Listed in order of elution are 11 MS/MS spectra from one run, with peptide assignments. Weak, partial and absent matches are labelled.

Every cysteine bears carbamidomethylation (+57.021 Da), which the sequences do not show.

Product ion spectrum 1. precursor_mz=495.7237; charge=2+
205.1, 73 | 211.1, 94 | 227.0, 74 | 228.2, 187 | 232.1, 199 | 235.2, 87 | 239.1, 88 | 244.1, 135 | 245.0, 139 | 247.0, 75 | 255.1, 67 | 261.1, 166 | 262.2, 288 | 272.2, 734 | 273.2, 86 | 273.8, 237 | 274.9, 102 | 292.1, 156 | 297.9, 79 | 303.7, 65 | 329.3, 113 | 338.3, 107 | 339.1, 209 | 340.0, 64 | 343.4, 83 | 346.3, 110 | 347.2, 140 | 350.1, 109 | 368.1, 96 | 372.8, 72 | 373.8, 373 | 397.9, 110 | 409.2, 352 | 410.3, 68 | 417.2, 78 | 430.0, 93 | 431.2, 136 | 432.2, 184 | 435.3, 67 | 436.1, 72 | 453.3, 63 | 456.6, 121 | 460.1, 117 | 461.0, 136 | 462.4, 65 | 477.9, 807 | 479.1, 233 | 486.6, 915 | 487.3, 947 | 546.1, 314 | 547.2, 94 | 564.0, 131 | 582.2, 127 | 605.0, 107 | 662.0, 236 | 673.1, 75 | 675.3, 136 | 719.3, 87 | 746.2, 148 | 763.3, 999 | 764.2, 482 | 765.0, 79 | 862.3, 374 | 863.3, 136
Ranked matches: {"EDAEHHPR": "secure, 99%"}
Mods: none
Calculated monoisotopic mass: 989.4315 Da
Residues the ladder does not order: P7-R8
Peak assignments:
- 486.6: p-H2O(2+)
- 272.2: y2
- 373.8: y6(2+)
- 409.2: y3
- 546.1: y4
- 273.8: y4(2+)
- 245.0: b2
- 675.3: y5
- 431.2: y7(2+)
- 582.2: b5
- 338.3: y5(2+)
- 547.2: y4 iso1
- 719.3: b6
- 297.9: b3-H2O
- 417.2: a4
- 227.0: b2-H2O
- 410.3: y3 iso1
- 255.1: y2-NH3

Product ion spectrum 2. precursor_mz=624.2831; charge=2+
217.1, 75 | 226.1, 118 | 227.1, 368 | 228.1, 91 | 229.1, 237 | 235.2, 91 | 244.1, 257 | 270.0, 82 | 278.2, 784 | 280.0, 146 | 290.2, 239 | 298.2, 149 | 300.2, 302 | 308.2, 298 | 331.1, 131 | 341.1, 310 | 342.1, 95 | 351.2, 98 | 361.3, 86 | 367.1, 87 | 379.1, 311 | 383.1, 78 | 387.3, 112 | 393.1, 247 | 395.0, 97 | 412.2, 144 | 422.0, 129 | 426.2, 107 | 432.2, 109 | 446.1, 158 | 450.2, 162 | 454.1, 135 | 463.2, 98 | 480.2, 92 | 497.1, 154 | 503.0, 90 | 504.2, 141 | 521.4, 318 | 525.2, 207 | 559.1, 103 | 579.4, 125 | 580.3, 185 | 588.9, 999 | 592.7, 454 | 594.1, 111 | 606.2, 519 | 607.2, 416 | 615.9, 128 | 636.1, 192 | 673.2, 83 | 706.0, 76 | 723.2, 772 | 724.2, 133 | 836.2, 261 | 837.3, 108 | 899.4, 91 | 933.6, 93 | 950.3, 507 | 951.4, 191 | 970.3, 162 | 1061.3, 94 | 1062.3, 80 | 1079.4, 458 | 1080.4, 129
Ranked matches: {"APENLSDQDMK": "secure, 99%"}
Mods: none
Calculated monoisotopic mass: 1246.5500 Da
Residues the ladder does not order: M10-K11
Peak assignments:
- 588.9: y10(2+)
- 278.2: y2
- 723.2: y6
- 950.3: y8
- 1079.4: y9
- 521.4: y4
- 393.1: y3
- 525.2: b5
- 636.1: y5
- 951.4: y8 iso1
- 970.3: b9
- 298.2: b3
- 280.0: b3-H2O
- 412.2: b4
- 724.2: y6 iso1
- 1080.4: y9 iso1
- 395.0: b4-NH3
- 270.0: a3
- 706.0: y6-NH3

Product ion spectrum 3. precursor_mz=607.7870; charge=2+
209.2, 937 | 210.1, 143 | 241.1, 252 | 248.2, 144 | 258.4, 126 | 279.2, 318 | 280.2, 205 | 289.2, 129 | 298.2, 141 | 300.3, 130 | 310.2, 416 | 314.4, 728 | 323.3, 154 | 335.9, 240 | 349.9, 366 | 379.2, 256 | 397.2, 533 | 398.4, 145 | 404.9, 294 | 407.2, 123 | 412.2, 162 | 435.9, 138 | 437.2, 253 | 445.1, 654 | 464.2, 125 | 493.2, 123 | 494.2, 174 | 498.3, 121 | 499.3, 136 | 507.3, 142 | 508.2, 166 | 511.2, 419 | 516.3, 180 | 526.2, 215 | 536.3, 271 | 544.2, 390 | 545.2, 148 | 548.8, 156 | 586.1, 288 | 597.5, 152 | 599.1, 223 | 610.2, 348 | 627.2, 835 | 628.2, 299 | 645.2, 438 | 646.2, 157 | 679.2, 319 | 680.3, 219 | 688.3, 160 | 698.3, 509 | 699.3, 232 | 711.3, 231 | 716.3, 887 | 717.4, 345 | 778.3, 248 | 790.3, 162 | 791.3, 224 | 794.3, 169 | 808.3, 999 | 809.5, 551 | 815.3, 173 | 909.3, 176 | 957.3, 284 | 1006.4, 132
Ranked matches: {"TRYDLEMMR": "probable, 90%"}
Mods: none
Calculated monoisotopic mass: 1213.5584 Da
Residues the ladder does not order: T1-R2, L5-E6, M8-R9
Peak assignments:
- 679.2: y5
- 957.3: y7
- 536.3: b4
- 437.2: y3
- 241.1: b2-NH3
- 778.3: b6
- 909.3: b7
- 794.3: y6
- 289.2: y2-NH3

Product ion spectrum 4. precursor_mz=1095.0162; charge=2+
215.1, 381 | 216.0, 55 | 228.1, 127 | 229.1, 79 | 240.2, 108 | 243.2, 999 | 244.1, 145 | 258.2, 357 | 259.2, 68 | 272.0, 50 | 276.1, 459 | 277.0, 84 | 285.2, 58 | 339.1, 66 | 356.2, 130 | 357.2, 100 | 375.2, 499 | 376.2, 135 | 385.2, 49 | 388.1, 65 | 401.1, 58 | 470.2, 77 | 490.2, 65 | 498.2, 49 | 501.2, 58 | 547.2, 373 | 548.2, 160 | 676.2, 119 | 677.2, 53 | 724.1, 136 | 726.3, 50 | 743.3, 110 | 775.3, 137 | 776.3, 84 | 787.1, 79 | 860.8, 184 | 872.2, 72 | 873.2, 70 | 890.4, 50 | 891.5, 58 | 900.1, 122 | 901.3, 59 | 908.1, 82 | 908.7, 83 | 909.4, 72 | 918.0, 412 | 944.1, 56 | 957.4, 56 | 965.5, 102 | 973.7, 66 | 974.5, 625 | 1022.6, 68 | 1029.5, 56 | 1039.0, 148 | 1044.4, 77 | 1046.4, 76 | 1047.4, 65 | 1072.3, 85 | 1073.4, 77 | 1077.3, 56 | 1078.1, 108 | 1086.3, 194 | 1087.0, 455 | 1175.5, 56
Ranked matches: {"LEINGTDAEAERDVEGDVEK": "secure, 99%"}
Mods: none
Calculated monoisotopic mass: 2188.0131 Da
Residues the ladder does not order: L1-E2, G5-D7, A8-A10, E19-K20
Peak assignments:
- 243.2: b2
- 375.2: y3
- 276.1: y2
- 215.1: a2
- 547.2: y5
- 548.2: y5 iso1
- 775.3: y7
- 724.1: y13(2+)
- 376.2: y3 iso1
- 356.2: b3
- 676.2: y6
- 743.3: b7
- 776.3: y7 iso1
- 908.1: b17(2+)
- 470.2: b4
- 1046.4: y9
- 339.1: b3-NH3
- 490.2: y4
- 1175.5: y10
- 677.2: y6 iso1
- 726.3: b7-NH3
- 890.4: y8

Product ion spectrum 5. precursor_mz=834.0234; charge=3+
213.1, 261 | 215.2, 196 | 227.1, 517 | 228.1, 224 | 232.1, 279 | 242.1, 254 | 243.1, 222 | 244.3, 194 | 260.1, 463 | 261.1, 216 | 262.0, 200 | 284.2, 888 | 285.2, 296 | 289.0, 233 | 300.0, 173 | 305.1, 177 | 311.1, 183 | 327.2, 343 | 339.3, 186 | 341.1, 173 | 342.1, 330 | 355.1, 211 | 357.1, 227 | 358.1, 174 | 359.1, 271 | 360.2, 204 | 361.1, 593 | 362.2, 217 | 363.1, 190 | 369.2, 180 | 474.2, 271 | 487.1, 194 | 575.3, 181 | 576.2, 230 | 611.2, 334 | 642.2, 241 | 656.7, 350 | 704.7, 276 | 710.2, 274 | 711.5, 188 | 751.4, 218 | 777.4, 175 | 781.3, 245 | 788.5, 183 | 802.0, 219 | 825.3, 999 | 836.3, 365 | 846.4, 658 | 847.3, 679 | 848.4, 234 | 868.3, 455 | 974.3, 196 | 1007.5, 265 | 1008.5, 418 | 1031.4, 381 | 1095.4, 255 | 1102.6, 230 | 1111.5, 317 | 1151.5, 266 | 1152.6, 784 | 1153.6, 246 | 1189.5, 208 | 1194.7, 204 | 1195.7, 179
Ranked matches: {"DPEGNEYMDM[Oxidation]LSAYSAVNQGHR": "uncertain, 45%", "DPEGNEYM[Oxidation]DMLSAYSAVNQGHR": "uncertain, 40%"}
These differ only in where the modification sits.
Peak assignments, taking the likeliest candidate:
- 868.3: y8
- 1031.4: y9
- 656.7: b11(2+)
- 611.2: y5
- 342.1: b3
- 710.2: y6
- 213.1: b2
- 781.3: y7
- 642.2: b6
- 1189.5: y11
- 369.2: y3

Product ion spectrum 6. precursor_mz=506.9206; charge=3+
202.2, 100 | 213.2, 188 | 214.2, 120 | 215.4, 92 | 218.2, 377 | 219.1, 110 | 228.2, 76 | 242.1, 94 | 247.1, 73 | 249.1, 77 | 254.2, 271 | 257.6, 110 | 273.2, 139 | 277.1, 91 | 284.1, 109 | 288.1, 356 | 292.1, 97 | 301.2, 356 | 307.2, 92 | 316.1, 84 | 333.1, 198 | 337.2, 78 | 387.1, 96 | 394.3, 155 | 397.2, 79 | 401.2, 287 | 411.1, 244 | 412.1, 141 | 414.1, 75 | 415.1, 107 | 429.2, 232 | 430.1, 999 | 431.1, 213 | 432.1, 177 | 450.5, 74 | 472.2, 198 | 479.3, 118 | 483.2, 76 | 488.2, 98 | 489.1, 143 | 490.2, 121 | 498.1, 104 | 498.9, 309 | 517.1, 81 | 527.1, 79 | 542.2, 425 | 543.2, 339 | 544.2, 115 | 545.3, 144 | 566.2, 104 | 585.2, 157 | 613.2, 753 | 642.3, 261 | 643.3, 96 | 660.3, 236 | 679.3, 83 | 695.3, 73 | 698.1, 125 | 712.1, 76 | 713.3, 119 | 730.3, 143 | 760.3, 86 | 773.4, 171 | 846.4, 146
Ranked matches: {"SNDDLQGFVIPDAK": "secure, 99%"}
Mods: none
Calculated monoisotopic mass: 1517.7362 Da
Residues the ladder does not order: S1-Q6, V9-I10, A13-K14
Peak assignments:
- 430.1: y4
- 218.2: y2
- 642.3: y6
- 431.1: y4 iso1
- 333.1: y3
- 846.4: y8
- 545.3: b10(2+) or b5
- 730.3: b7
- 643.3: y6 iso1
- 316.1: y3-NH3
- 527.1: b5-H2O
- 337.2: b6(2+)
- 414.1: b4-H2O

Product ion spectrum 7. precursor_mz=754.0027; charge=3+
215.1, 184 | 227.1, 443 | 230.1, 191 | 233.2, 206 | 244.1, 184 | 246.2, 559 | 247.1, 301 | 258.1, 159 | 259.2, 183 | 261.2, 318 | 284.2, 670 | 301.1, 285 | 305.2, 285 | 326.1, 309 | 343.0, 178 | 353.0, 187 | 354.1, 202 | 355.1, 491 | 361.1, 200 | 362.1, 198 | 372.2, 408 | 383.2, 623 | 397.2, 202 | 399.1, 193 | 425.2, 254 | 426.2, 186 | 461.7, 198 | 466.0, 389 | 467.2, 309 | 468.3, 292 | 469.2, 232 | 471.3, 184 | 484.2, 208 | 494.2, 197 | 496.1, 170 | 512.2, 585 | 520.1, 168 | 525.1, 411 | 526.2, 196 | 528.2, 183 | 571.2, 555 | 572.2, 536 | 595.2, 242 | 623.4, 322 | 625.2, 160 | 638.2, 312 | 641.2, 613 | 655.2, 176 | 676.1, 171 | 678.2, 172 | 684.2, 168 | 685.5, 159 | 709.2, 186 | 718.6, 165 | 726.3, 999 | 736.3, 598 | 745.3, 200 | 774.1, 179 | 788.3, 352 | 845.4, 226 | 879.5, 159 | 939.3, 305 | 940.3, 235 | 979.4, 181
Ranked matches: {"MDDSAPYIGANDAWDLGYTGK": "probable, 90%"}
Mods: none
Calculated monoisotopic mass: 2258.9790 Da
Residues the ladder does not order: M1-A5, P6-I8, G9-A13, W14-D15, G17-Y18, T19-K21
Peak assignments:
- 525.1: y5
- 638.2: y6
- 939.3: y8
- 305.2: y3
- 940.3: y8 iso1
- 745.3: b14-H2O(2+)
- 684.2: y13(2+)
- 520.1: b5

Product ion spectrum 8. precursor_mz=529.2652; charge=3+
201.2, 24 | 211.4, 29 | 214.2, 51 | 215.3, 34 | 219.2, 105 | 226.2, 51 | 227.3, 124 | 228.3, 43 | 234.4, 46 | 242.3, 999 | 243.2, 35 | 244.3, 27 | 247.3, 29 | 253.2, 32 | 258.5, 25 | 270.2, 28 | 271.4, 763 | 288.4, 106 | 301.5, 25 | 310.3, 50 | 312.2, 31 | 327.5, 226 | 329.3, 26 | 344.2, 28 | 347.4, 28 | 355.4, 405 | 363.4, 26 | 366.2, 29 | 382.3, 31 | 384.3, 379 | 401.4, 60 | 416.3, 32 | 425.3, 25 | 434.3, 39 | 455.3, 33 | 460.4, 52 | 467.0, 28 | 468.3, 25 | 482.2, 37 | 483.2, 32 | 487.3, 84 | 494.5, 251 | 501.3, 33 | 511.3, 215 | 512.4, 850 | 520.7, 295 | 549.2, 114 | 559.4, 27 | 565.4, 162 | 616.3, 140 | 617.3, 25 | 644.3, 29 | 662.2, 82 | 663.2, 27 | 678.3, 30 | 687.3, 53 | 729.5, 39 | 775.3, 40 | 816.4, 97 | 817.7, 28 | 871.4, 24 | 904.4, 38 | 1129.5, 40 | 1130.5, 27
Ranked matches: {"DMPIPQELIDASEK": "probable, 90%"}
Mods: none
Calculated monoisotopic mass: 1584.7705 Da
Residues the ladder does not order: D1-P3, P5-Q6, S12-K14
Peak assignments:
- 565.4: y10(2+)
- 549.2: y5
- 219.2: a2
- 662.2: y6
- 1129.5: y10
- 775.3: y7
- 434.3: y4
- 904.4: y8
- 416.3: y4-H2O
- 644.3: y6-H2O
- 344.2: b3
- 1130.5: y10 iso1
- 663.2: y6 iso1
- 363.4: y3

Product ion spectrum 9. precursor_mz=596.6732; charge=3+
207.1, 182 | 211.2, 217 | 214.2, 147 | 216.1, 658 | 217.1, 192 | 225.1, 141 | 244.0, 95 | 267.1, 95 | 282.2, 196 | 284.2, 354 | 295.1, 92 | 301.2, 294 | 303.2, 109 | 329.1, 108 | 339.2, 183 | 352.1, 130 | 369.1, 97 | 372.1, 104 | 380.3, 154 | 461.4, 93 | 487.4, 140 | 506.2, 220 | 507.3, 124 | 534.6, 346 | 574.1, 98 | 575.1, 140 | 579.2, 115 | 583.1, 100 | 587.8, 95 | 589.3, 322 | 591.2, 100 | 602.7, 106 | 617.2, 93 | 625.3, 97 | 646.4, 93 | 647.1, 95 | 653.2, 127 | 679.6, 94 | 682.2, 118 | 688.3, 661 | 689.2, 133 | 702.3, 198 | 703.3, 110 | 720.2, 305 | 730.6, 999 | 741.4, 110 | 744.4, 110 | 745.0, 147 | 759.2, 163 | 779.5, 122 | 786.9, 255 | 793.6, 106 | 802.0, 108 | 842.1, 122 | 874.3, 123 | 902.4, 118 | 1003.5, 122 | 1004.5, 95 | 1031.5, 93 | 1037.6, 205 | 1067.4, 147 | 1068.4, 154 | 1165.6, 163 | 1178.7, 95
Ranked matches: {"TNLPLAFETVIGAGTKR": "secure, 99%"}
Mods: none
Calculated monoisotopic mass: 1786.9941 Da
Residues the ladder does not order: T1-N2, T9-V10, G12-A13, G14-T15, K16-R17
Peak assignments:
- 730.6: y14(2+)
- 216.1: b2
- 534.6: b10-H2O(2+)
- 589.3: y6
- 301.2: a3
- 786.9: y15(2+)
- 702.3: y7
- 487.4: y14(3+)
- 682.2: y13(2+)
- 902.4: y9
- 703.3: y7 iso1
- 303.2: y2
- 329.1: b3
- 625.3: y12(2+)
- 1178.7: y11
- 461.4: y4
- 1031.5: y10

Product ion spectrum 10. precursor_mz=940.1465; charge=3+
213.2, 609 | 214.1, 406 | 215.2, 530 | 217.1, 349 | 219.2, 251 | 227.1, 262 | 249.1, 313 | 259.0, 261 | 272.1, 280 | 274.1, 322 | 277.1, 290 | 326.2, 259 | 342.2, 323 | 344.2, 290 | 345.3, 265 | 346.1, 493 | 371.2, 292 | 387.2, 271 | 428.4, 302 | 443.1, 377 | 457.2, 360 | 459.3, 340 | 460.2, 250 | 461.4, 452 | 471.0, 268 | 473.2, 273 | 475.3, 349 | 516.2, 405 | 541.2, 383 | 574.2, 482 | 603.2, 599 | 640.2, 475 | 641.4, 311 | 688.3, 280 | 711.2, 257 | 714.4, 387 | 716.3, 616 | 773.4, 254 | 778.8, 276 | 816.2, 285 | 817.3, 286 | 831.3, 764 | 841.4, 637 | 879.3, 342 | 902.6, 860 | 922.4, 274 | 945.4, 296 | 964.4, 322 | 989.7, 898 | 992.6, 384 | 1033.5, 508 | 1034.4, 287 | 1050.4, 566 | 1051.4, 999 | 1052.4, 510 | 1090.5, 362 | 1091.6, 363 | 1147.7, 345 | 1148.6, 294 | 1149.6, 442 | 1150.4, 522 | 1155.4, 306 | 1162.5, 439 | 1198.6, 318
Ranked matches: {"KADIIVSNPPYISEEEMADLSEIVR": "secure, 99%"}
Mods: none
Calculated monoisotopic mass: 2817.4106 Da
Residues the ladder does not order: K1-I5, S7-N8, P9-Y11, I12-S13, M17-A18, V24-R25
Peak assignments:
- 989.7: y17(2+)
- 831.3: y7
- 841.4: b8
- 716.3: y6
- 603.2: y5
- 1033.5: y9
- 1162.5: y10
- 516.2: y4
- 541.2: b5
- 1090.5: y19(2+)
- 274.1: y2
- 1198.6: b11
- 1034.4: y9 iso1
- 387.2: y3
- 259.0: y4(2+)
- 711.2: y12(2+)

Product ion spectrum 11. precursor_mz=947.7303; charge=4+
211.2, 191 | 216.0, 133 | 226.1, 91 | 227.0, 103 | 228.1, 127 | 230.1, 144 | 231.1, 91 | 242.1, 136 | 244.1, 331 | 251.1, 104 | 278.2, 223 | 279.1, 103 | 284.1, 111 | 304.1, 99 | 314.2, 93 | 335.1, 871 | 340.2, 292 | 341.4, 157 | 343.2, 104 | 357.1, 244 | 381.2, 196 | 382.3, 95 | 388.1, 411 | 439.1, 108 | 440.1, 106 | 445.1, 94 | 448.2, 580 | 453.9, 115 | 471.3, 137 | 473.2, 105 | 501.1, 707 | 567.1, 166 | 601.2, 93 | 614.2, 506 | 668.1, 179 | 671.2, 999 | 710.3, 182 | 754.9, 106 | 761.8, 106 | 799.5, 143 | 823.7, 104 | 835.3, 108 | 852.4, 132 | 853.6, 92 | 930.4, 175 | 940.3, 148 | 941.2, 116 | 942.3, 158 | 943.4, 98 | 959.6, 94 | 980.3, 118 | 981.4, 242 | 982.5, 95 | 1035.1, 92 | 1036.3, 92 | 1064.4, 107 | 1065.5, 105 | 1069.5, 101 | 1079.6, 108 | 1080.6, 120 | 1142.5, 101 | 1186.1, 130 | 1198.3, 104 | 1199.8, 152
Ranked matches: {"NEINPLDIQYVMAHSTGSNLGDPLEVQALTSVFSK": "probable, 90%"}
Mods: none
Calculated monoisotopic mass: 3786.8775 Da
Residues the ladder does not order: N1-E2, P5-T16, S18-E25, A28-L29, S31-V32, F33-K35
Peak assignments:
- 335.1: y6(2+)
- 244.1: b2
- 340.2: b3-NH3
- 357.1: b3
- 981.4: y19(2+)
- 381.2: y3
- 668.1: y6
- 567.1: y5
- 942.3: b17(2+)
- 471.3: b4
- 216.0: a2 or y2-H2O
- 852.4: y8
- 980.3: y9
- 1079.6: y10
- 227.0: b2-NH3
- 853.6: y8 iso1
- 226.1: b2-H2O

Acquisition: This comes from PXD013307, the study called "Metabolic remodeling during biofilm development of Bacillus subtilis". The origin of the sample is Bacillus subtilis subsp. subtilis NCIB 3610 = ATCC 6051 = DSM 10. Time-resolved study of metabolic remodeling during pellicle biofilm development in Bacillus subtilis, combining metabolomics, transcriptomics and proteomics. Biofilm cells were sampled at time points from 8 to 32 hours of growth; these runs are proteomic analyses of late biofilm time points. The sample: strain: NCIB 3610; material: pellicle biofilm cells; time: 28 h. The protease used was trypsin. Fragmentation: HCD. Fragments were measured at unit resolution, so match them within 0.5 m/z.